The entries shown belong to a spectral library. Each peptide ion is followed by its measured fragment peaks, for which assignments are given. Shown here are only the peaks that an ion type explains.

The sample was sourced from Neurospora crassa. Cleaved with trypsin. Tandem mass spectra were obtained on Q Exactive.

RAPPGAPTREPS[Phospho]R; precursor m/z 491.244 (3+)
112.087 0.095 imm(R-17)
141.102 0.071 internal AP-28
155.082 0.028 internal PG
157.109 0.075 y1-18
158.093 0.029 y1-17
169.098 0.057 internal AP
171.114 0.025 internal PT-28
175.119 0.162 y1
199.109 0.033 internal PT
200.151 0.029 a2
211.120 0.047 b2-17
226.120 0.035 internal PGA
228.147 0.082 b2
341.194 0.168 y3-98
412.725 0.035 y7-98^2
444.247 0.027 b9-17^2
452.760 0.043 b9^2
458.586 1.000 precursor-98^3
470.238 0.033 y4-98
479.273 0.159 b5
517.280 0.043 b10^2
522.318 0.097 a6
525.280 0.118 y10-98^2
550.311 0.148 b6
573.807 0.184 y11-98^2
609.322 0.112 y12-98^2
Reliability: near certain